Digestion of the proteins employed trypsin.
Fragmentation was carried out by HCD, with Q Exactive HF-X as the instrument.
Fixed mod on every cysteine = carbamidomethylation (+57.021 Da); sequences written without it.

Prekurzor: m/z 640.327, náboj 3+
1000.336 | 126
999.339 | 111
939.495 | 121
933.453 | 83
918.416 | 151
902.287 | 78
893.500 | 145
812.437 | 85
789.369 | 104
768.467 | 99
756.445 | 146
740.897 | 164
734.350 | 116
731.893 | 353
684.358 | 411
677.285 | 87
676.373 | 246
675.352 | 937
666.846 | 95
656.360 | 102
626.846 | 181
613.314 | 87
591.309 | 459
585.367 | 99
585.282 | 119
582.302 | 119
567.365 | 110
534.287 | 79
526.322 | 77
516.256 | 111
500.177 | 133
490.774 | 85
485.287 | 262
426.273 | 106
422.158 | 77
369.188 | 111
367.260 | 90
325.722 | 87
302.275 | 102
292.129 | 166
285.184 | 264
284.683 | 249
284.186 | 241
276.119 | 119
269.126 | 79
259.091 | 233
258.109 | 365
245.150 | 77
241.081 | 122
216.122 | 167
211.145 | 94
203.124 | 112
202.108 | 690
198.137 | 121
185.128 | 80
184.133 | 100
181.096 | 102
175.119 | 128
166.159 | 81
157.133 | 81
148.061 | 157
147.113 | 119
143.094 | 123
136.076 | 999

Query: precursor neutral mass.
Computed: 1917.959 Da. Method: (m/z − 1.00728) × 3.

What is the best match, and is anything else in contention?
RIEFPIHSSNVSLYQE (confidence 99%)

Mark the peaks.
148.061: y1, 276.119: y2, 756.445: b6, 893.500: b7, 490.774: b8^2, 534.287: b9^2, 591.309: b10^2, 684.358: b12^2, 740.897: b13^2, 258.109: y2-H2O, 259.091: y2-NH3, 422.158: y3-NH3, 582.302: b10-H2O^2, 675.352: b12-H2O^2, 731.893: b13-H2O^2, 211.145: int(PI), 292.129: int(YQ), 136.076: imm(Y)

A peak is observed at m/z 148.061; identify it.
m/z 148.061 is y1: the last residue (E), charge 1+.

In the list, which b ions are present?
b6, b7, b8, b9, b10, b12 and b13.